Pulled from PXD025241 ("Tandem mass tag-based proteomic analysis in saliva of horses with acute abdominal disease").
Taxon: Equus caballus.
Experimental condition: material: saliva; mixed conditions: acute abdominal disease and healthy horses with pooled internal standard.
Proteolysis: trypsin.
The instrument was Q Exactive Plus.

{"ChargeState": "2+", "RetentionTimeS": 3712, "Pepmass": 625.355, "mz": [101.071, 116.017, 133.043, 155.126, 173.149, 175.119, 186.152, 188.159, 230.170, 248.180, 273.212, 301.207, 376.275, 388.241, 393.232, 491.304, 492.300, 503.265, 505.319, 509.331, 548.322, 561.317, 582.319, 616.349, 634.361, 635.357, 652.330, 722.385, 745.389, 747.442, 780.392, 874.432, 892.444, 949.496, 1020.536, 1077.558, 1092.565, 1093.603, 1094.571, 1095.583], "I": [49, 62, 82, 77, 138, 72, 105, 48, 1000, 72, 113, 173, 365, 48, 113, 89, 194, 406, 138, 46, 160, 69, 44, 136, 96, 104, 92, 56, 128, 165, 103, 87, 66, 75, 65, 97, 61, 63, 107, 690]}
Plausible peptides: {"(tmt)-ASDLEEK(tmt)": "99%"}
Cleavages seen: 6 of 6
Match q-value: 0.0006
Termini: one end was not made by the enzyme
Stretches of unproven order: none
Interpreted peaks: tag ion 230.17, a1 273.21, b1 301.21, y1 376.28, b2 388.24, b3 503.27, y2 505.32, b4 616.35, y3 634.36, b5 745.39, y4 747.44, b6 874.43, y6 949.50